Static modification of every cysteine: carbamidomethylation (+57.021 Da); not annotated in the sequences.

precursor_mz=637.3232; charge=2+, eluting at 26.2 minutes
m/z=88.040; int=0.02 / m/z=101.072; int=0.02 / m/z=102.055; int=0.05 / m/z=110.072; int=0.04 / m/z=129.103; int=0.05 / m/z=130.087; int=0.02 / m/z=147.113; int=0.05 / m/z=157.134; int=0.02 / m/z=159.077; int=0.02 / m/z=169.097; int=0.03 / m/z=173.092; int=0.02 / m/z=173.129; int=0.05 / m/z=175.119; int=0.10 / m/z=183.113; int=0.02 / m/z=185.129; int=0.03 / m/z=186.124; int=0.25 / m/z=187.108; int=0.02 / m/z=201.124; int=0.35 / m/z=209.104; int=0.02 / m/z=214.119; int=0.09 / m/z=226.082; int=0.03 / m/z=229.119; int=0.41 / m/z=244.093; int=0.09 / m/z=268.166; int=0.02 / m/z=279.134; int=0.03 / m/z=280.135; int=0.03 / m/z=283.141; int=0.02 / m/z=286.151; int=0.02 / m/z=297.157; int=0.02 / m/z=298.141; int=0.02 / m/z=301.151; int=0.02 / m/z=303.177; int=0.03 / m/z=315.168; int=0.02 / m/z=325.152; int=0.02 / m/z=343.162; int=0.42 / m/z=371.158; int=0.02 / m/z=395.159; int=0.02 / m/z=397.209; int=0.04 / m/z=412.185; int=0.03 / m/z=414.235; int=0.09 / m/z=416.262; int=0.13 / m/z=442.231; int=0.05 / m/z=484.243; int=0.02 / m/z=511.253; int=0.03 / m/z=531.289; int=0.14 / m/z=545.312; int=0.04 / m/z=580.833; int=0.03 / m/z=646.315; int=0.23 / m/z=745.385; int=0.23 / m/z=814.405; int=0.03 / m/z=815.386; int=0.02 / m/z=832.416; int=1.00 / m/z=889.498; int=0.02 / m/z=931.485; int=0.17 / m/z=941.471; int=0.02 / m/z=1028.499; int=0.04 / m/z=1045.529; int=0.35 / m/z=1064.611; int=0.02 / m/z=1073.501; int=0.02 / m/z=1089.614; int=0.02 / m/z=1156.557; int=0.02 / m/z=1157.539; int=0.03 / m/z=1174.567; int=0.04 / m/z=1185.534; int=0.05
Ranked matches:
1. VENVSVDDLQR	0.99
Mods: none
Error: +0.7 ppm
Intensity explained: 85%
Cleavages seen: 10 of 10
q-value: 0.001
Organism: Photorhabdus laumondii
Precursor neutral mass: 1272.632 Da
Specificity: one end was not made by the enzyme
Order not shown by the fragments: none
Marked peaks:
mz,ion
175.119,y1
303.177,y2
416.262,y3
531.289,y4
646.315,y5
745.385,y6
832.416,y7
931.485,y8
1045.529,y9
1174.567,y10
229.119,b2
343.162,b3
442.231,b4
286.151,y2-NH3
814.405,y7-H2O
815.386,y7-NH3
1028.499,y9-NH3
1156.557,y10-H2O
1157.539,y10-NH3
325.152,b3-H2O
511.253,b5-H2O
201.124,a2
315.168,a3
414.235,a4
169.097,internal VS-H2O
186.124,internal NV-CO
187.108,internal VS
214.119,internal NV
226.082,internal EN-H2O
244.093,internal EN
283.141,internal NVS-H2O
301.151,internal NVS
88.040,Imm-D
101.072,Imm-Q
102.055,Imm-E

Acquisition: The origin of the sample is Photorhabdus laumondii. The sample was digested using trypsin. Measurements were performed with Q Exactive as the instrument.